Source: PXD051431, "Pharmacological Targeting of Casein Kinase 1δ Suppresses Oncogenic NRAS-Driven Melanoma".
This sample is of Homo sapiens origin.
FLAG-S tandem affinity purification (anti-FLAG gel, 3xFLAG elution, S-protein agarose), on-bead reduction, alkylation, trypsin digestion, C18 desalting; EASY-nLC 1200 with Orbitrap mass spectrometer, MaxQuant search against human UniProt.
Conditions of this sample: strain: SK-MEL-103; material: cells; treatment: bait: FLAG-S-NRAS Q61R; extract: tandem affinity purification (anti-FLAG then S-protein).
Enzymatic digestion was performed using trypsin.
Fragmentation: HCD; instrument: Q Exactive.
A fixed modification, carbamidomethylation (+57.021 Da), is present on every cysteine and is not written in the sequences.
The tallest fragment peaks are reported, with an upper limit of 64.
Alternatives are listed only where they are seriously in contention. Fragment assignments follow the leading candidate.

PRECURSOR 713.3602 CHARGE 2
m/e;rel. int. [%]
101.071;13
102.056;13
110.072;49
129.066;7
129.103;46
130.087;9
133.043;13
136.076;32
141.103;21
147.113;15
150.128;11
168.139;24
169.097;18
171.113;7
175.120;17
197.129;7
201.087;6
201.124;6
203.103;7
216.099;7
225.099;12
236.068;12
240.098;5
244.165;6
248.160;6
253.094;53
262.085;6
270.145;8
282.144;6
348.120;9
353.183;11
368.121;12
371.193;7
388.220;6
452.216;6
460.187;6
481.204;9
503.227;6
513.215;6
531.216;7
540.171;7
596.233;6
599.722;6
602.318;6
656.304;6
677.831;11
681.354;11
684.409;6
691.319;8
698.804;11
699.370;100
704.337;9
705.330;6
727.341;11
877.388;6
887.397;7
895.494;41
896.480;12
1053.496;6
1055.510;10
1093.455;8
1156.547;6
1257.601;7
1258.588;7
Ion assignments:
101.071: imm Q
102.056: imm E
129.103: y1-H2O
130.087: y1-NH3
133.043: imm C(cam)
141.103: a2
147.113: y1
169.097: b2
248.160: y2
270.145: b3
353.183: b4-H2O
371.193: b4
452.216: int PPEQ
460.187: int PTTC
503.227: a5
513.215: b5-H2O
531.216: b5
602.318: y5
656.304: int PTTCPV
677.831: y12 2+
681.354: y6-H2O
699.370: y6
704.337: prec-H2O 2+
727.341: b7
895.494: y8
1055.510: y9
1156.547: y10
1257.601: y11
Best hit: APTTCPVPPEQTK
Certainty: high
Calculated monoisotopic mass: 1424.6970 Da; Matched intensity: 51%; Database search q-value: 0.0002; Protein: Serine/threonine-protein kinase MRCK alpha (CDC42BPA, Q5VT25); Organism: Homo sapiens; Residues whose order the peaks leave open: P6-V7, P9-Q11